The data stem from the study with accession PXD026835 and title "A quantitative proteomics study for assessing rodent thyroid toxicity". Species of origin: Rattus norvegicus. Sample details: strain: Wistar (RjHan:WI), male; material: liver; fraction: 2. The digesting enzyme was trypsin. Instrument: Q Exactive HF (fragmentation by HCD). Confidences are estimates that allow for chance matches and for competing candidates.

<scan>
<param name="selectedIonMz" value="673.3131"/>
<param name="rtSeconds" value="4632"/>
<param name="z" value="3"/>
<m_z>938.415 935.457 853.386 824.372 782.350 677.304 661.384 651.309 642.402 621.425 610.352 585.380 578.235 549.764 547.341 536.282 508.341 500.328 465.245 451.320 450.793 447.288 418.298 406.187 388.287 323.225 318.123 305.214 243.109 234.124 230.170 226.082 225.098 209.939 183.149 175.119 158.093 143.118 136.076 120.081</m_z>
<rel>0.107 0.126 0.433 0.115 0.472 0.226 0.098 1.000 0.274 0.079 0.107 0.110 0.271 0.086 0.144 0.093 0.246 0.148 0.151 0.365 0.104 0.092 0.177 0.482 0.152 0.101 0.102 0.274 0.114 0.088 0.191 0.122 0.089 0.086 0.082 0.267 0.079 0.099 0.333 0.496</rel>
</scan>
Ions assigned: 120.081 is immonium F; 158.093 is y1-NH3; 175.119 is y1; 243.109 is internal QN; 305.214 is tag ion; 318.123 is y2-NH3; 406.187 is y3; 465.245 is b1; 536.282 is b2; 578.235 is y5; 651.309 is b3; 677.304 is y6; 782.350 is b4; 824.372 is y7; 853.386 is b5; 938.415 is y8
What it could be:
1) [TMTpro]-C[Carbamidomethyl]ADMAVQNFVGDAC[Carbamidomethyl]R - 99%
PTMs: a TMTpro tag on the N-terminus, carbamidomethylation on C1 and carbamidomethylation on C14; Chemical formula: C76[13C]7H133N23[15N]2O27S3; Monoisotopic mass: 2016.9140 Da; Bond coverage: 11 of 14; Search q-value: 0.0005; Source protein: Urocanate hydratase (Uroc1, D3ZIC2); Residues: 568-582; Measured neutral mass: 2016.917 Da; Cleavage: one end was not made by the enzyme; Residues whose order the peaks leave open: V6-Q7, G11-D12, A13-C14